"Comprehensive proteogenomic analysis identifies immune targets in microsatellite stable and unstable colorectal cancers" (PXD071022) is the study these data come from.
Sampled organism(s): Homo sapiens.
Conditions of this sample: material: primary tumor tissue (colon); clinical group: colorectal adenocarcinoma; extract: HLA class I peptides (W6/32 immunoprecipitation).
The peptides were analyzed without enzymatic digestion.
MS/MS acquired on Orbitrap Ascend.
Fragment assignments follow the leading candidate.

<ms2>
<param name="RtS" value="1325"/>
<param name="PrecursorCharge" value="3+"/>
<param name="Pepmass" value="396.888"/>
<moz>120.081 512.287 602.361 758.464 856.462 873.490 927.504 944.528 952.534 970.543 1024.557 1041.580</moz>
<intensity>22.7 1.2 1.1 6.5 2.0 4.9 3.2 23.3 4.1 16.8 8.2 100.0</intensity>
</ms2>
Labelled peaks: y5 602.36; y6 +R 758.46; y7 +D 873.49; y8 +A 944.53; y9 +P 1041.58; y7-NH3 856.46; y8-NH3 927.50; y9-NH3 1024.56; y9-H2O^2 512.29; immonium F 120.08
ID: FPADRKRVEA
Chance of being right: 0.99
Modified residues: none; Theoretical neutral mass: 1187.6411 Da; Explained intensity: 89%; Bond coverage: 5 of 9; Source protein: 1-phosphatidylinositol 4,5-bisphosphate phosphodiesterase beta-2 (PLCB2, Q00722); Organism: Homo sapiens; Measured neutral mass: 1187.642 Da; Stretches of unproven order: K6-A10